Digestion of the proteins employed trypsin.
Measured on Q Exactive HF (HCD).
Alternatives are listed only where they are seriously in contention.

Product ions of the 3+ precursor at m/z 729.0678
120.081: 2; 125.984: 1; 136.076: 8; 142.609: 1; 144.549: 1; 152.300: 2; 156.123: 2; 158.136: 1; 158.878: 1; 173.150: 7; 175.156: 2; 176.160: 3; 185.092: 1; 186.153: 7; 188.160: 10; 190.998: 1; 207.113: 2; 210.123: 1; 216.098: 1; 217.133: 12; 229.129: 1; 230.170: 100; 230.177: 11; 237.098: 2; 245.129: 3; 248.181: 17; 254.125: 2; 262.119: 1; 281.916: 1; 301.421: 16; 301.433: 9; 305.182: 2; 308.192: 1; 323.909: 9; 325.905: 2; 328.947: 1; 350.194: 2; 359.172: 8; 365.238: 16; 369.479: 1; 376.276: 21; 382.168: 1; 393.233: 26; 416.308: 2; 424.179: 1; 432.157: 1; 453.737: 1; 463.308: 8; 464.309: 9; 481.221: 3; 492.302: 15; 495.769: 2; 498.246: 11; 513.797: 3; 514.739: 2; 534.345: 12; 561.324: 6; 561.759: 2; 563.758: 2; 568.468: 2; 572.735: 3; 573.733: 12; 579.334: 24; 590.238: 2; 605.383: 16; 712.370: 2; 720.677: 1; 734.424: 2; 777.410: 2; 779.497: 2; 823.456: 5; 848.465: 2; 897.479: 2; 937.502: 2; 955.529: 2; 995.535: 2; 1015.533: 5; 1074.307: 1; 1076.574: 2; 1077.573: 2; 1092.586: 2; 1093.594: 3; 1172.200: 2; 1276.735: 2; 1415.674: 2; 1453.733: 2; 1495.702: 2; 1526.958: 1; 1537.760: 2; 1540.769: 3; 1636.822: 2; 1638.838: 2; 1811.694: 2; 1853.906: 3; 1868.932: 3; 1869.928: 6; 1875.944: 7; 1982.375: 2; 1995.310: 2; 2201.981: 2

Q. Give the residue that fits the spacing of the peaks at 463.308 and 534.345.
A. The gap is 71.037, which matches alanine (A), residue mass 71.037.

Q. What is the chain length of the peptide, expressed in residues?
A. 15 amino acid residues.

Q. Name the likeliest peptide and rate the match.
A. (tmt)-YVSPFNRPFNEAASK(tmt), firm

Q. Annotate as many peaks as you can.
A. 120.08 is F immonium, 136.08 is Y immonium, 230.17 is whole tag, 359.17 is int. PFN, 365.24 is a1, 376.28 is y1, 393.23 is b1, 463.31 is y2, 464.31 is a2, 492.30 is b2, 534.35 is y3, 561.32 is b3-H2O, 579.33 is b3, 605.38 is y4, 734.42 is y5, 823.46 is b5, 848.47 is y6, 937.50 is b6, 995.54 is y7, 1076.57 is b7-NH3, 1077.57 is b7-NH3 13C, 1092.59 is y8, 1093.59 is b7